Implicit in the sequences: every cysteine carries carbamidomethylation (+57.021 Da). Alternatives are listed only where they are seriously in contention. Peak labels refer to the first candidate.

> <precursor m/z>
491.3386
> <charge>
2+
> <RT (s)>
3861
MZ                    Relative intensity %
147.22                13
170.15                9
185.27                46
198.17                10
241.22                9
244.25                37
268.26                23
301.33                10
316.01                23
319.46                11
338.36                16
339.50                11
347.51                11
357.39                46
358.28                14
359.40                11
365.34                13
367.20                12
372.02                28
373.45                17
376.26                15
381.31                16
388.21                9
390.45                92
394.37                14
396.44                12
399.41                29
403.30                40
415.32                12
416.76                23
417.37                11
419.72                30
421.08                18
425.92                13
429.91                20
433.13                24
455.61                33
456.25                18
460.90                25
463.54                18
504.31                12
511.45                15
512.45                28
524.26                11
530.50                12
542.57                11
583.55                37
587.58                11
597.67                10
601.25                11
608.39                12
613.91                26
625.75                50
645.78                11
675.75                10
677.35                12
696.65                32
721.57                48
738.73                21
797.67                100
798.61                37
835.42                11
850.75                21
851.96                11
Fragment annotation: {"y1": 147.22, "b2": 185.27, "y2": 244.25, "b3-H2O": 268.26, "y3": 357.39, "y3 isotope": 358.28, "b4-H2O": 381.31, "b4": 399.41, "b5": 512.45, "y5": 583.55, "y6": 696.65, "b7": 738.73, "y7": 797.67, "y7 isotope": 798.61, "y8-H2O": 850.75}
Potential peptides: {"IATLLLLPK": "99%"}
PTMs: none; Formula: C48H88N10O11; Calculated monoisotopic mass: 980.6634 Da; Precursor error: -0.8 ppm; Cleavages seen: 7 of 8; From protein: Serpin family A member 1 (SERPINA1, A0A287ALA1); Neutral mass: 980.663 Da

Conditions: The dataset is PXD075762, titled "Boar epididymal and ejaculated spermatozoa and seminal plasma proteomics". In terms of species, the sample is from Sus scrofa domesticus. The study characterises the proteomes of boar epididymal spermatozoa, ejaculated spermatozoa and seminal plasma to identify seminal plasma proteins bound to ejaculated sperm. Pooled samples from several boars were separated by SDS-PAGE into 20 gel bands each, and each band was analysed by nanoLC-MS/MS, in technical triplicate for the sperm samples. SDS protein extraction, SDS-PAGE (4-20%) cut into 20 bands, in-gel digestion, C18 zip-tip cleanup; nanoLC (PepMap C18 50 cm, 90 min gradient) on LTQ Orbitrap Velos, positive DDA top-20 CID. The sample: strain: Pietrain; material: epididymal spermatozoa; health: mature fertile; fraction: gel band 15; extract: SDS extraction, SDS-PAGE in-gel tryptic digest. Protease: trypsin. MS/MS on LTQ Orbitrap Velos, fragmentation by CID. The fragment scans are low resolution (about ±0.5 m/z).